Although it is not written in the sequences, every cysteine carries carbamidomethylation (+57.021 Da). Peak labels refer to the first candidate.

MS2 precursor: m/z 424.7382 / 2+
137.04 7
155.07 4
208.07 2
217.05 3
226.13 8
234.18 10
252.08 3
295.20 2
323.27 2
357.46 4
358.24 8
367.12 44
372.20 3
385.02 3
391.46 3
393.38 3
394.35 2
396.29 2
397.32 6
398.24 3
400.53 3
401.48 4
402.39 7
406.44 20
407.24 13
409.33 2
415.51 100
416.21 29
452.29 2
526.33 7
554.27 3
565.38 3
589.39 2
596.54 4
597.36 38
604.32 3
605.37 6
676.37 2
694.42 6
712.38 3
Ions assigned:
155.07,y1
397.32,y3
526.33,y4
597.36,y5
367.12,y6²⁺
252.08,b2
323.27,b3
452.29,b4
565.38,b5
694.42,b6
234.18,b2-H2O
676.37,b6-H2O
295.20,a3
415.51,precursor-H2O²⁺
Suggested sequence: DK[+8.0142]AEIEK[+8.0142]
Estimated probability: 0.99
Error: -0.4 ppm
Intensity explained: 60%
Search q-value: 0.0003
Taxon: Staphylococcus aureus
Precursor neutral mass: 847.462 Da

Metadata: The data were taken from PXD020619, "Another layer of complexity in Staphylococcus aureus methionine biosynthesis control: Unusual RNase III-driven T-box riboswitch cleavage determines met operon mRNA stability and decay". Species: Staphylococcus aureus subsp. aureus str. Newman. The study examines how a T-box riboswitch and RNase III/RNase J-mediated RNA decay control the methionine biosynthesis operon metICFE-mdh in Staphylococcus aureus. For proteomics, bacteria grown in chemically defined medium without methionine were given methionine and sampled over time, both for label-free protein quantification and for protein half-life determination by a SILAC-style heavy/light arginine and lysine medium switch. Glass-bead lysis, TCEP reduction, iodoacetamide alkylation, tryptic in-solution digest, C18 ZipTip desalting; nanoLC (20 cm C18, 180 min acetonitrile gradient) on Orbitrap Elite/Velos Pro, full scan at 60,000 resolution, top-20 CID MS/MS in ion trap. For digestion, trypsin was used. Note that fragmentation was by CID. Low-resolution MS/MS; allow 0.5 m/z on fragment masses.